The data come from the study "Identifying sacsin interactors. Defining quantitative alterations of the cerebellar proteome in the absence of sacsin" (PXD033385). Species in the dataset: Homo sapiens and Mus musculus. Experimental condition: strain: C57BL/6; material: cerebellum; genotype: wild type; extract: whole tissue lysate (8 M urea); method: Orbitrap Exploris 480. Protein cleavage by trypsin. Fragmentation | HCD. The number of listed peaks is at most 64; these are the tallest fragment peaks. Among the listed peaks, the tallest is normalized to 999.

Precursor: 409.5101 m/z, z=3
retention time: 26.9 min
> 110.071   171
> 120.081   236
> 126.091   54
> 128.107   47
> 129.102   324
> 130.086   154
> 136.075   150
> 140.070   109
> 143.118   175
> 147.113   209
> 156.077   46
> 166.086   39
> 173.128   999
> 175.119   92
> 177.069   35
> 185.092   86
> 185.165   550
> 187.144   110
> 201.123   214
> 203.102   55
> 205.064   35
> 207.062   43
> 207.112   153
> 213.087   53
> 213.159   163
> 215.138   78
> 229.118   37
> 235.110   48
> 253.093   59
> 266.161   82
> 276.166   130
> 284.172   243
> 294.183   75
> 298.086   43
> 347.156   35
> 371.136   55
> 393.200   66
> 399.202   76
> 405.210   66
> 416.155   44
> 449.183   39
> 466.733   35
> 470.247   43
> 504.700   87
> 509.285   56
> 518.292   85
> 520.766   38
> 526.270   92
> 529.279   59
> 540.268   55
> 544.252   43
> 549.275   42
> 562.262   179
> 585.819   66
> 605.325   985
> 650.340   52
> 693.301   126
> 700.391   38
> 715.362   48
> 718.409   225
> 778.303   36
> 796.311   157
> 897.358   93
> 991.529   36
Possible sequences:
#1 SLETCMYDHK	firm
Calculated monoisotopic mass: 1225.5107 Da | Mass error: -1.9 ppm | Backbone bonds with an ion: 8 of 9 | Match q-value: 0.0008 | Precursor neutral mass: 1225.508 Da
Peak assignments: 147.11 y1 +K, 284.17 y2 +H, 399.20 y3 +D, 562.26 y4 +Y, 693.30 y5 +M, 347.16 y5++, 796.31 y6 +C, 897.36 y7 +T, 449.18 y7++, 201.12 b2 +SL, 129.10 y1-H2O, 130.09 y1-NH3, 266.16 y2-H2O, 544.25 y4-H2O, 778.30 y6-H2O, 504.70 y8-H2O++, 173.13 a2, 416.16 internal YDH, 110.07 imm H, 136.08 imm Y